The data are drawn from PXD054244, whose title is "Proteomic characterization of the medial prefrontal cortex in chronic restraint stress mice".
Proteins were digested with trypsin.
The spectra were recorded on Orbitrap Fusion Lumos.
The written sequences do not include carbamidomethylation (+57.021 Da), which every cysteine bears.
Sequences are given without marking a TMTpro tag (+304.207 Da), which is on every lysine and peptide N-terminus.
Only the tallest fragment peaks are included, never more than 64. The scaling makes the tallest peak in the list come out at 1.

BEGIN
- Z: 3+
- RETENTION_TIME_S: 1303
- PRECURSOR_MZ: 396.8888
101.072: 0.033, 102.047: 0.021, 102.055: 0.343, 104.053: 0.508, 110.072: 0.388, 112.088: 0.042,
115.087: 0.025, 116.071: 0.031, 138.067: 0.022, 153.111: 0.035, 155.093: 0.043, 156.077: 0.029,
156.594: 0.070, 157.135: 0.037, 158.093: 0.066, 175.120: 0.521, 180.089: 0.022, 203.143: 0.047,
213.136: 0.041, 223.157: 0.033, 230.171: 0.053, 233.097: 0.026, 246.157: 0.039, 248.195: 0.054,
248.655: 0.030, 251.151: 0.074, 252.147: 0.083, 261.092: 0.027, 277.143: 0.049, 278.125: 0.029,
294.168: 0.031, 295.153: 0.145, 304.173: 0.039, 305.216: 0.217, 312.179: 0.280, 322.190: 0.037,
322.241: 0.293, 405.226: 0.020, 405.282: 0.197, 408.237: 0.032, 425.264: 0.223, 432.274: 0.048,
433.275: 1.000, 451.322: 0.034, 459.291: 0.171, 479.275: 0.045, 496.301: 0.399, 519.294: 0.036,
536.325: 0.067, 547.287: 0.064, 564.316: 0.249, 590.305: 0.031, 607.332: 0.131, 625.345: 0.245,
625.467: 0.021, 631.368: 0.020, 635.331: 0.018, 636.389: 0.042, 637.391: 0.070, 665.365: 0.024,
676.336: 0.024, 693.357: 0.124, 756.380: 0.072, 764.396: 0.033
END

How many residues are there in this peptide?
7 residues long.

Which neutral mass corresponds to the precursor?
A neutral mass of 1187.645 Da follows from (m/z − 1.00728) × 3.

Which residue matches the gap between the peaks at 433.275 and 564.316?
Delta = 131.041; match: methionine (M) (residue mass 131.040).

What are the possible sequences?
1) QMEALHR (confidence 99%)

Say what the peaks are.
imm(Q) at 101.072, imm(E) at 102.055, imm(M) at 104.053, imm(H) at 110.072, imm(R-NH3) at 112.088, y2 2+ at 156.594, y1-NH3 at 158.093, y1 at 175.120, y3 2+ at 213.136, internal LH-CO at 223.157, internal ME-CO at 233.097, y4 2+ at 248.655, internal LH at 251.151, internal ME at 261.092, y2-H2O at 294.168, y2-NH3 at 295.153, y5-H2O 2+ at 304.173, whole tag at 305.216, y2 at 312.179, internal ALH at 322.190, a1 at 405.282, y3-NH3 at 408.237, y3 at 425.264, b1 at 433.275, y4-NH3 at 479.275, y4 at 496.301, a2 at 536.325, b2-NH3 at 547.287, b2 at 564.316, y5-H2O at 607.332, y5 at 625.345, a3 at 665.365, b3-NH3 at 676.336, b3 at 693.357, y6 at 756.380, b4 at 764.396

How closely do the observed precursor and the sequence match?
The calculated m/z comes out at 396.8875, for an error of +3.4 ppm.

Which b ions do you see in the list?
b1, b2, b3 and b4.